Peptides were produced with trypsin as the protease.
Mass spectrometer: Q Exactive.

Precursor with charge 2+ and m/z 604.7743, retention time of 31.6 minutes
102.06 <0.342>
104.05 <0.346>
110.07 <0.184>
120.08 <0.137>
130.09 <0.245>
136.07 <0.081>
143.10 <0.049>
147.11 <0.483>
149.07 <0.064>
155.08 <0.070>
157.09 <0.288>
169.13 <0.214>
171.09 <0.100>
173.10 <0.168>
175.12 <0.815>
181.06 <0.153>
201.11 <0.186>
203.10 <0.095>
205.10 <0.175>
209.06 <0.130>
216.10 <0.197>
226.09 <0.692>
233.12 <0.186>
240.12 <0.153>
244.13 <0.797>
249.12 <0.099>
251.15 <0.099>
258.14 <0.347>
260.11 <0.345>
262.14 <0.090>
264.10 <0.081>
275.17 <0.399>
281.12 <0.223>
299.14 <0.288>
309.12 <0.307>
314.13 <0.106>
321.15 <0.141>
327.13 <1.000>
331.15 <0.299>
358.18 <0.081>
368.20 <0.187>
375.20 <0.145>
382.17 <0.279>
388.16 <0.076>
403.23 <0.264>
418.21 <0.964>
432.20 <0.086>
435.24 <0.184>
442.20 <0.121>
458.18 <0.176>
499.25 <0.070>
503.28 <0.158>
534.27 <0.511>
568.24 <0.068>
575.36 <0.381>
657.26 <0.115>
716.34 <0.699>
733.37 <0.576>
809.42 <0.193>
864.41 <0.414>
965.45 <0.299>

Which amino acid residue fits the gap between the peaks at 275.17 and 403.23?
A gap of 128.06 fits glutamine (Q), residue mass 128.06.

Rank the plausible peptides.
ENTMQAMQQK
Match confidence: 99%

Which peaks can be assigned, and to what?
y1 = 147.11, y2 = 275.17, y3 = 403.23, y4 = 534.27, y6 = 733.37, y7 = 864.41, y8 = 965.45, y1-NH3 = 130.09, y2-NH3 = 258.14, y6-NH3 = 716.34, b3-H2O = 327.13, b6-H2O = 657.26, a1 = 102.06, a2 = 216.10, internal MQA = 331.15, internal MQQ = 388.16, imm. M = 104.05

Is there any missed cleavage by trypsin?
Missed sites: 0.

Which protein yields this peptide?
Alpha-actinin-1 (ACTN1, P05094), residues 304 to 313.

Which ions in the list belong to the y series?
y1, y2, y3, y4, y6, y7 and y8.